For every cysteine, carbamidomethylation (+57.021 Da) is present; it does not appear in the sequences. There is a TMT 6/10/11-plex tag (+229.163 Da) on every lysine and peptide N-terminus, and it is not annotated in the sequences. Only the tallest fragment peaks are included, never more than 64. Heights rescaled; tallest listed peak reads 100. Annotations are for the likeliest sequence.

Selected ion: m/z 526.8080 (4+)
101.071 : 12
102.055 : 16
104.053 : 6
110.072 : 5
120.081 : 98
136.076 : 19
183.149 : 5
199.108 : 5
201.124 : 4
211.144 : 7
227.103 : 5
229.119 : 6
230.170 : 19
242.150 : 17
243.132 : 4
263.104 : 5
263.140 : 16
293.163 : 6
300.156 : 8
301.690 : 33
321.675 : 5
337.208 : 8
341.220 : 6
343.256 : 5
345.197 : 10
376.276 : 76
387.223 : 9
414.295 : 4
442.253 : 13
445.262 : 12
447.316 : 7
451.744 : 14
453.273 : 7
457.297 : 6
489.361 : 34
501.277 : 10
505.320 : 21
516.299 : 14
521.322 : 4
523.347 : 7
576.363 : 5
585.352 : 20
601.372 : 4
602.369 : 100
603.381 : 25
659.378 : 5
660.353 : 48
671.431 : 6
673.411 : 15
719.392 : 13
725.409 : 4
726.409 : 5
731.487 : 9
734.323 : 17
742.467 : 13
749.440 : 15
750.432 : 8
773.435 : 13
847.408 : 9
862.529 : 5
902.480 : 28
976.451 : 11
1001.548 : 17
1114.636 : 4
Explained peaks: {"376.276": "y1", "505.320": "y2", "602.369": "y3", "301.690": "y3^2+", "749.440": "y4", "862.529": "y5", "445.262": "b2", "516.299": "b3", "660.353": "b5", "773.435": "b6", "902.480": "b7", "1001.548": "b8", "1114.636": "b9", "585.352": "y3-NH3", "199.108": "int. PE-CO", "201.124": "int. EV-CO", "227.103": "int. PE", "229.119": "int. EV", "242.150": "int. IQ", "243.132": "int. IE", "300.156": "int. GIE", "341.220": "int. VIQ", "101.071": "Imm-Q", "102.055": "Imm-E", "120.081": "Imm-F", "230.170": "tag ion"}
Leading candidate: SQASGIEVIQLFPEK (0.99)
Modified residues: only the fixed ones | Formula: C90[13C]8H160N20[15N]2O28 | Precursor mass error: +2.3 ppm | Share of listed intensity explained: 63% | Bond coverage: 12 of 14 | Protein: Apoptosis-inducing factor 1, mitochondrial (Aifm1, Q9JM53) | Protein positions: 322-336 | Taxon: Rattus norvegicus | Neutral mass: 2103.203 Da

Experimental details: Sample from Rattus norvegicus. Sample conditions: material: adenohypophysis; multiplexed conditions: negative control and GnRH (gonadorelin) treated. The proteins underwent trypsin digestion. Fragmentation by HCD; spectra measured on Q Exactive HF.